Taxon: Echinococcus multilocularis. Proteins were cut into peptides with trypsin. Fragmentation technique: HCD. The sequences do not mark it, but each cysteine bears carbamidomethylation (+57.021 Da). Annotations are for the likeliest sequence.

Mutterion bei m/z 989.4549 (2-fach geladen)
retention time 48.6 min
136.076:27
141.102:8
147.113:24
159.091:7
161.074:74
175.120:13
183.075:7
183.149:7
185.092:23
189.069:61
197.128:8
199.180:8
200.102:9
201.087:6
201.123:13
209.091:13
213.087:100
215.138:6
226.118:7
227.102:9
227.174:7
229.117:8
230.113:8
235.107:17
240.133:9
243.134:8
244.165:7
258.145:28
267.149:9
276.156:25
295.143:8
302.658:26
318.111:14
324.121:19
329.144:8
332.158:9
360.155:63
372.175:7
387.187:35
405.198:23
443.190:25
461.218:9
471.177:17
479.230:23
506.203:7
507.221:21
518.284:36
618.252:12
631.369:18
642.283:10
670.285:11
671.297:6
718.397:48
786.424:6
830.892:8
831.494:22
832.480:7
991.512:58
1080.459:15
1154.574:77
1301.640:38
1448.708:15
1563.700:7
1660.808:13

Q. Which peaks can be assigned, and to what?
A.
| m/z | ion |
|---|---|
| 147.11 | y(1) |
| 276.16 | y(2) |
| 405.20 | y(3) |
| 518.28 | y(4) |
| 631.37 | y(5) |
| 718.40 | y(6) |
| 991.51 | y(8) |
| 1154.57 | y(9) |
| 1301.64 | y(10) |
| 1448.71 | y(11) |
| 1660.81 | y(13) |
| 830.89 | y(13)++ |
| 189.07 | b(2) |
| 318.11 | b(3) |
| 258.15 | y(2)-H2O |
| 387.19 | y(3)-H2O |
| 161.07 | a(2) |
| 185.09 | internal-PD-CO |
| 199.18 | internal-LL-CO |
| 201.12 | internal-LS |
| 209.09 | internal-EP-H2O |
| 213.09 | internal-PD |
| 215.14 | internal-LE-CO |
| 227.10 | internal-EP |
| 227.17 | internal-LL |
| 243.13 | internal-LE |
| 267.15 | internal-FF-CO |
| 295.14 | internal-FF |
| 360.16 | internal-PDF |
| 372.18 | internal-LEE |
| 507.22 | internal-PDFF |
| 670.29 | internal-PDFFY |
| 136.08 | Y immonium |

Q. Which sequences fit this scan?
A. GMEPDFFYCLSLLEEK
Certainty: confident

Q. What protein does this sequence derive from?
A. alanine transaminase (EmuJ_000317500, A0A068XV98), residues 466 to 481.

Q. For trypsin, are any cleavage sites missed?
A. Missed cleavages: none.

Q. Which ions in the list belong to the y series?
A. y1, y2, y3, y4, y5, y6, y8, y9, y10, y11 and y13.